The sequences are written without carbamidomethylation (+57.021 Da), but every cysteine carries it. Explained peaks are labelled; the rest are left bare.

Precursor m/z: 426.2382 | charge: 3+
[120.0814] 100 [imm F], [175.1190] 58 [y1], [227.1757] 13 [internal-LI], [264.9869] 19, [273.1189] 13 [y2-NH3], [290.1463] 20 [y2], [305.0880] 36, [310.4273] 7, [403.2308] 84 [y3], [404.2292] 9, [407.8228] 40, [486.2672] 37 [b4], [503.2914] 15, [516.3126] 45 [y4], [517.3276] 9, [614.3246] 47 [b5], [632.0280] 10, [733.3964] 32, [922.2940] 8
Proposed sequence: VRTEQFLIDR
Estimated confidence: 99%
Next best: none found
PTMs: none; Mass error: -0.6 ppm; Explained intensity: 69%; Backbone bonds with an ion: 6 of 9; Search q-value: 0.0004; Source protein: Catalase-peroxidase (katG, A0A8S8ZXI8); Location: 568-577; Measured neutral mass: 1275.693 Da

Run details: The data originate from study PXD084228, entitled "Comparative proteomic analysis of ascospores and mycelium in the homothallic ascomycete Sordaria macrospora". Taxon: Sordaria macrospora. Conditions of this sample: genotype: wild type; medium: SWG medium. The proteins underwent trypsin digestion. Peptides were fragmented with HCD and the spectra were recorded on Q Exactive HF.